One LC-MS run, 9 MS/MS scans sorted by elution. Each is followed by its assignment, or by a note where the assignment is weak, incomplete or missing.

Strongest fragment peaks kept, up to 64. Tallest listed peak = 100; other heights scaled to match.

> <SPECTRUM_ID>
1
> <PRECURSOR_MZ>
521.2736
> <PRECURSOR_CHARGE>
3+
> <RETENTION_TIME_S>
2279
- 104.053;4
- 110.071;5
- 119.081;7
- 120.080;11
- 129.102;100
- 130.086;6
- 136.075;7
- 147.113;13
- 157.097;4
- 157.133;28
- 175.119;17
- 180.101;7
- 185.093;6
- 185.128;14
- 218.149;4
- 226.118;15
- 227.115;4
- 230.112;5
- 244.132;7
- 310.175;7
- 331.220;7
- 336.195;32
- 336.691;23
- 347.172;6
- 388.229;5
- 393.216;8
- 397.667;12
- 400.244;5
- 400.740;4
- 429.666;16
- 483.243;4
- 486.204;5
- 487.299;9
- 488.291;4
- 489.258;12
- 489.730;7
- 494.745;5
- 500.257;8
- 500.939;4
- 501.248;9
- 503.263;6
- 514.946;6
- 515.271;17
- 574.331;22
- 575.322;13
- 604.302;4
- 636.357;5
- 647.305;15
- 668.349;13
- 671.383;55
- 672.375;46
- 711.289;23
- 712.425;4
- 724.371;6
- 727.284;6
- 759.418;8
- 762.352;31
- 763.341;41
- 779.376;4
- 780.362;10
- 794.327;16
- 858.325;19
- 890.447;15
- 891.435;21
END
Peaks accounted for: 175.119: y1 +R | 388.229: y3 +VN | 487.299: y4 +V | 574.331: y5 +S | 671.383: y6 +P | 336.195: y6^2+ | 400.244: y7^2+ +K | 501.248: b4 | 763.341: b6 +FD | 891.435: b7 +K | 494.745: b8^2+ +P | 227.115: b2-NH3 | 515.271: parent-H2O^3+ | 120.080: immonium F
Peptide call: SRQQ[+0.9840]FDKPSVVNR [0.30]; SRQ[+0.9840]QFDKPSVVNR [0.30]; SRQQFDKPSVVN[+0.9840]R [0.25]
Localization is not certain.

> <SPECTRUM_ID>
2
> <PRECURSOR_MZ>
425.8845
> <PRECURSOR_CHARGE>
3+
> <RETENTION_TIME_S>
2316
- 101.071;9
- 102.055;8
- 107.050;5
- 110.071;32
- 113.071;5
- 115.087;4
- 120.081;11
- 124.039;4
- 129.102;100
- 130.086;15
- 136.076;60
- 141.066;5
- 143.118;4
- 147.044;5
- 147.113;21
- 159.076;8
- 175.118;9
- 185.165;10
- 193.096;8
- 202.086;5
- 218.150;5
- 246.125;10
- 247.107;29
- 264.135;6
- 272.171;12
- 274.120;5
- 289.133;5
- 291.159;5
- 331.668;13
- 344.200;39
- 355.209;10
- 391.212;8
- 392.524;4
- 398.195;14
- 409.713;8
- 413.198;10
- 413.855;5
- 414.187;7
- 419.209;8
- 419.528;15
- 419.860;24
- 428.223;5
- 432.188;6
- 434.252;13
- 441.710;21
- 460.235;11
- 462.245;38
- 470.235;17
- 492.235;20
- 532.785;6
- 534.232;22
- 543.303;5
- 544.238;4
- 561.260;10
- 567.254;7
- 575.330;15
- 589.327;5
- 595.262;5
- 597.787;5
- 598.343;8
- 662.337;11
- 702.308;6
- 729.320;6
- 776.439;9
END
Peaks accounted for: 147.113: y1 +K | 218.150: y2 +A | 561.260: y5 +NDN | 391.212: b3 +RFS | 462.245: b4 +A | 575.330: b5 +L | 129.102: y1-H2O | 130.086: y1-NH3 | 544.238: y5-NH3 | 434.252: a4 | 120.081: immonium F
Peptide call: RFSALS[-18.0106]ANDNAK [0.85]
Formula: C54H86N18O18; Intensity explained: 29%

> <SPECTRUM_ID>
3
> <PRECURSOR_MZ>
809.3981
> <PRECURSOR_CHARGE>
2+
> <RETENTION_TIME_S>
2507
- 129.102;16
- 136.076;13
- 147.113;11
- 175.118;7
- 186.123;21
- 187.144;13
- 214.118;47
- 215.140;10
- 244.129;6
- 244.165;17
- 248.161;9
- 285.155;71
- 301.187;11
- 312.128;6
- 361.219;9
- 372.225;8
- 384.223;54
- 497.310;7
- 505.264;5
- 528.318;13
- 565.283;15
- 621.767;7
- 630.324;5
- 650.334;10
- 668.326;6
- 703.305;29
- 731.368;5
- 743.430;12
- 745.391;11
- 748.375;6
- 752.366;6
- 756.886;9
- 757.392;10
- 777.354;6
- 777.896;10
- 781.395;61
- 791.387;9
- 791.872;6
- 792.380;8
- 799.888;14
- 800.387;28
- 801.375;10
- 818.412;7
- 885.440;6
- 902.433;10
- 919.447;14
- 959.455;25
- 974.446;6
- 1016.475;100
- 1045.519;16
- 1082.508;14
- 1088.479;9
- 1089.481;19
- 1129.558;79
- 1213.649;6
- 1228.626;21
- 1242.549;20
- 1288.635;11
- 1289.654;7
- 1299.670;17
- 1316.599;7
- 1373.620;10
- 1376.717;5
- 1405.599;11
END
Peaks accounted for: 147.113: y1 +K | 248.161: y2 +T | 505.264: y4 +QE | 668.326: y5 +Y | 781.395: y6 +L | 1045.519: y8 +TY | 1288.635: y10 +N[+0.9840]K | 752.366: y13^2+ +GSA | 129.102: y1-H2O | 312.128: b5-H2O | 800.387: parent-H2O^2+ | 136.076: immonium Y
Peptide call: GGGSAN[+0.9840]KTYLYQETK [0.70]; GGGSANKTYLYQETK isolated at M+1 [0.10]
The extra dalton could be deamidation or an isotope peak.

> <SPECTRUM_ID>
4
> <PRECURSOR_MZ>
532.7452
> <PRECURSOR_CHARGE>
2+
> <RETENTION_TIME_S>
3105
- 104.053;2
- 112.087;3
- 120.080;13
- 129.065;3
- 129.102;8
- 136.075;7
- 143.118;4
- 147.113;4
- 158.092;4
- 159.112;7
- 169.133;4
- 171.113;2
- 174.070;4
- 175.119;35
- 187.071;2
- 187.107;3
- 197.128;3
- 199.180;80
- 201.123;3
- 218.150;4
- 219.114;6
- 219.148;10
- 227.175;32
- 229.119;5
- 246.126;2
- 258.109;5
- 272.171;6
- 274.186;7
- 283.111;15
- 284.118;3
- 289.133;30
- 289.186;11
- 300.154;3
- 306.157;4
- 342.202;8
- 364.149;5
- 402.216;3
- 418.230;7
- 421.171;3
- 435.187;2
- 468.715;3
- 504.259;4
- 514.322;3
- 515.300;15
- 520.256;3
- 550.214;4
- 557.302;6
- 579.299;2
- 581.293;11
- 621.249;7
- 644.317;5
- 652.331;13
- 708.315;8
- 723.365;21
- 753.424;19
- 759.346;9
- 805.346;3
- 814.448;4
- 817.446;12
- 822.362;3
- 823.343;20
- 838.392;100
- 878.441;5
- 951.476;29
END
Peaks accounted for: 175.119: y1 +R | 272.171: y2 +P | 504.259: y4 +TM | 708.315: y6 +GM[+15.9949] | 823.343: y7 +N[+0.9840] | 468.715: y8^2+ +L | 129.065: b2 +AG | 158.092: y1-NH3 | 644.317: y6-CH4SO | 759.346: y7-CH4SO | 104.053: immonium M | 112.087: immonium R-NH3
Peptide call: AGLN[+0.9840]GM[+15.9949]TMPR [0.65]; AGLN[+0.9840]GMTM[+15.9949]PR [0.15]
Localization is not certain.

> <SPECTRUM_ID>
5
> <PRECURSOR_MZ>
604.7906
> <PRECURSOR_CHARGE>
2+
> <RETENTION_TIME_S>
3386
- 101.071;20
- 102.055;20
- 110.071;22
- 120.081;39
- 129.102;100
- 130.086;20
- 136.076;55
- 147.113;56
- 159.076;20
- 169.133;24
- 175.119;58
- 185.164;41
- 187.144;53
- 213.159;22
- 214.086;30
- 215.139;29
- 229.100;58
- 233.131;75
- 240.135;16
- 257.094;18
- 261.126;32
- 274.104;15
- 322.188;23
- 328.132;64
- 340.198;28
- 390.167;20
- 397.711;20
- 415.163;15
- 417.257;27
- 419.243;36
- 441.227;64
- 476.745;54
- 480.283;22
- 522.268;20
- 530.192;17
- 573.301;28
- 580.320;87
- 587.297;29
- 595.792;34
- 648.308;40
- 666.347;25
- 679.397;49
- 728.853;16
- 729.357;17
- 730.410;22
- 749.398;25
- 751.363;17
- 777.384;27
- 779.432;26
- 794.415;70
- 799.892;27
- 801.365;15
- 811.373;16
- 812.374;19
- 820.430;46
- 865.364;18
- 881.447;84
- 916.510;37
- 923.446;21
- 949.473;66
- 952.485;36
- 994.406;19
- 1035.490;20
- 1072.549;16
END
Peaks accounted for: 175.119: y1 +R | 417.257: y3 +NK | 580.320: y4 +Y | 340.198: y5^2+ +V | 794.415: y6 +D | 397.711: y6^2+ | 881.447: y7 +S | 441.227: y7^2+ | 952.485: y8 +A | 476.745: y8^2+ | 257.094: b2 +C[+39.9949]I | 328.132: b3 +A | 415.163: b4 +S | 530.192: b5 +D | 777.384: y6-NH3 | 229.100: a2 | 274.104: int(ASD) | 136.076: immonium Y
Peptide call: C[+39.9949]IASDVYNKR [0.75]

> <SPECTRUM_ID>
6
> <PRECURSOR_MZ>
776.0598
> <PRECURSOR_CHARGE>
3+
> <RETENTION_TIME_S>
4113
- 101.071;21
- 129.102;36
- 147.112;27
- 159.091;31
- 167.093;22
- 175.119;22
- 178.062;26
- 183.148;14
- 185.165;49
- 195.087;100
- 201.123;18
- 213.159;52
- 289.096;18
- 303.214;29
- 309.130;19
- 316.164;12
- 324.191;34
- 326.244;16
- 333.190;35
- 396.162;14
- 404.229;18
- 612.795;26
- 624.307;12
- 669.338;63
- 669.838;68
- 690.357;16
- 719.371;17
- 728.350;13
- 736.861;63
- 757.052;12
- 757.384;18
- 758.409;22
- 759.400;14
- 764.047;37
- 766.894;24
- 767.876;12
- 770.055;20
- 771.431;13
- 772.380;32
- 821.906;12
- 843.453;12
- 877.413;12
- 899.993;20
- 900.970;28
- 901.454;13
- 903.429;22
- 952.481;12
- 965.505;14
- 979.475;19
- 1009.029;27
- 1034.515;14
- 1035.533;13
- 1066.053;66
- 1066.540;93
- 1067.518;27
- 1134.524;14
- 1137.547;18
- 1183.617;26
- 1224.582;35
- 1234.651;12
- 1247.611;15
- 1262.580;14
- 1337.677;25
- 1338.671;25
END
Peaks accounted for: 147.112: y1 +K | 333.190: y2 +W | 404.229: y3 +A | 1034.515: y9 | 843.453: y15^2+ | 899.993: y16^2+ +L | 965.505: y17^2+ +M | 1009.029: y18^2+ +S | 1066.053: y19^2+ +N | 195.087: b2 +GH | 309.130: b3 +N | 396.162: b4 +S | 129.102: y1-H2O | 316.164: y2-NH3 | 903.429: b17-NH3^2+ | 952.481: b18-H2O^2+ | 167.093: a2 | 770.055: parent-NH3^3+ | 326.244: int(LVL) | 159.091: immonium W
Peptide call: GHNSMLVLRPADAEETTVAWK isolated at M+1 [0.90]
Formula: C101H161N29O32S; Intensity explained: 32%

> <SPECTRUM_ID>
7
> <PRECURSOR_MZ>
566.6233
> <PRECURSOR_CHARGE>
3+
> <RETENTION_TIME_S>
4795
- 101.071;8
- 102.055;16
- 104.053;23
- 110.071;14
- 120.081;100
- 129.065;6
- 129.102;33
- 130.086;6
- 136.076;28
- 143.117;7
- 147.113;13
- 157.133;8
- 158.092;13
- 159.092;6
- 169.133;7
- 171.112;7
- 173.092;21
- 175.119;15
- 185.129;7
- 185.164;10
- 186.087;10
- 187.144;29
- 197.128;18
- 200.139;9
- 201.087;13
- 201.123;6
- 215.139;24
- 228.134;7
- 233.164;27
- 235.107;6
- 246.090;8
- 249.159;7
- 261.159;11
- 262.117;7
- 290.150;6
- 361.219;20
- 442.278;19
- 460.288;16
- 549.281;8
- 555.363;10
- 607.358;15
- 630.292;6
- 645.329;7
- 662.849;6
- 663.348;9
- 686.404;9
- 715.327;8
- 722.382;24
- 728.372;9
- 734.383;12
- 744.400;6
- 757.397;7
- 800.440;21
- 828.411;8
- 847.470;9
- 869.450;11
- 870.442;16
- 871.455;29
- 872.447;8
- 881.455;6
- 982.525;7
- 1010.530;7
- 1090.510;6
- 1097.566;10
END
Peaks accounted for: 175.119: y1 +R | 361.219: y3 +VS | 460.288: y4 +V | 607.358: y5 +F | 722.382: y6 +D | 869.450: y7 +F | 201.087: b2 +AE | 715.327: b6 | 828.411: b7 +L | 1090.510: b9 +FD | 158.092: y1-NH3 | 442.278: y4-H2O | 173.092: a2 | 101.071: immonium Q | 102.055: immonium E | 120.081: immonium F
Peptide call: AEEEKQLFDFVVSR isolated at M+1 [0.99]
Formula: C76H117N19O25; Intensity explained: 36%

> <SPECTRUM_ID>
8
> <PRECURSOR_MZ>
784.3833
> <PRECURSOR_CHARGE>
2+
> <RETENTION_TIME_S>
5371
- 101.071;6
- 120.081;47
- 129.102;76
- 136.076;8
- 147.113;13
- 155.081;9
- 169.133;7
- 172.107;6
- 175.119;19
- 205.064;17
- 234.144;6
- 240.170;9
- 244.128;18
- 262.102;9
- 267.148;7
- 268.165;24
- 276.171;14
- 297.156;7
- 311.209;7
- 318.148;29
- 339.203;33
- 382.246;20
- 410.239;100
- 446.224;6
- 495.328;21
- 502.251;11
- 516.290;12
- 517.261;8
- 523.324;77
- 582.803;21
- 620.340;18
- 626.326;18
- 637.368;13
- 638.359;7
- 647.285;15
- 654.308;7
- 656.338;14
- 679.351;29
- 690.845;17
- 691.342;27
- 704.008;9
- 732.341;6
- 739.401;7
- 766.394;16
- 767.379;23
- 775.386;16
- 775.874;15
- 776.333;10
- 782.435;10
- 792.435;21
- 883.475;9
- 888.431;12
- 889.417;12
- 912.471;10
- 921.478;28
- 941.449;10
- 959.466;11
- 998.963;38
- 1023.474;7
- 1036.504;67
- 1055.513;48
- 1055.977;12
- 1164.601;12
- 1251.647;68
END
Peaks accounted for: 175.119: y1 +R | 516.290: y4 +NNI | 679.351: y5 +Y | 792.435: y6 +L | 921.478: y7 +E | 1036.504: y8 +D | 1164.601: y9 +K | 582.803: y9^2+ | 656.338: y10^2+ +F | 647.285: b5 | 776.333: b6 +E | 889.417: b7 +L | 775.874: parent-NH3^2+ | 120.081: immonium F | 136.076: immonium Y
Peptide call: C[+39.9949]IFKDELYNNIR [0.75]

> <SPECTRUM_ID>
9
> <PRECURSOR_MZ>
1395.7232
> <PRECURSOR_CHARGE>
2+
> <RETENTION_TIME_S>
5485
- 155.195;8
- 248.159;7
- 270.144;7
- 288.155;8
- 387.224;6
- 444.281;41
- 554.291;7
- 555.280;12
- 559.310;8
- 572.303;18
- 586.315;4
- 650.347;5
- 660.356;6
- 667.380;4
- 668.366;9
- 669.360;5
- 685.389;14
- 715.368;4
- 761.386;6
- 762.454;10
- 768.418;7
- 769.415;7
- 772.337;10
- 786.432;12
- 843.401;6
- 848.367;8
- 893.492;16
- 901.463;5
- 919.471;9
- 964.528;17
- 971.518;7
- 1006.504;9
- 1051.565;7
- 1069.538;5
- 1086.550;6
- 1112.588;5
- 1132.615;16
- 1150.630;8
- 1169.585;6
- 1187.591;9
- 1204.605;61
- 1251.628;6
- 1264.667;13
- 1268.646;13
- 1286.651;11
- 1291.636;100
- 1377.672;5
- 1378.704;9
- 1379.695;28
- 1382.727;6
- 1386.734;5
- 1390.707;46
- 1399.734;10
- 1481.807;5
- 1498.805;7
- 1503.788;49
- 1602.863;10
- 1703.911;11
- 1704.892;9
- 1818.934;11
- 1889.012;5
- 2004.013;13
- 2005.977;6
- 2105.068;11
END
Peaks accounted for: 248.159: y2 +TK | 444.281: y4 +PV | 559.310: y5 +D | 660.356: y6 +T | 919.471: y9 +GTT | 1006.504: y10 +S | 1204.605: y12 +PT | 1291.636: y13 +S | 1390.707: y14 +V | 1503.788: y15 +I | 1602.863: y16 +V | 1703.911: y17 +T | 1818.934: y18 +D | 2004.013: y20 +GQ | 2105.068: y21 +T | 288.155: b3 +SSL | 387.224: b4 +V | 572.303: b6 +NA | 685.389: b7 +L | 786.432: b8 +T | 971.518: b10 +GQ | 1086.550: b11 +D | 1187.591: b12 +T | 1286.651: b13 +V | 1399.734: b14 +I | 1498.805: b15 +V | 901.463: y9-H2O | 270.144: b3-H2O | 554.291: b6-H2O | 555.280: b6-NH3 | 667.380: b7-H2O | 668.366: b7-NH3 | 768.418: b8-H2O | 769.415: b8-NH3 | 1169.585: b12-H2O | 1268.646: b13-H2O | 1382.727: b14-NH3
Peptide call: SSLVNALTGQDTVIVSPTSGTTTDPVTK isolated at M+1 [0.99]
Formula: C118H201N31O46; Intensity explained: 72%

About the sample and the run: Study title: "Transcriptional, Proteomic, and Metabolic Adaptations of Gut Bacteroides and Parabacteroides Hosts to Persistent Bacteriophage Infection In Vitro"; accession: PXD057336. Digestion of the proteins employed trypsin. Recorded with HCD fragmentation (instrument: Orbitrap Exploris 480).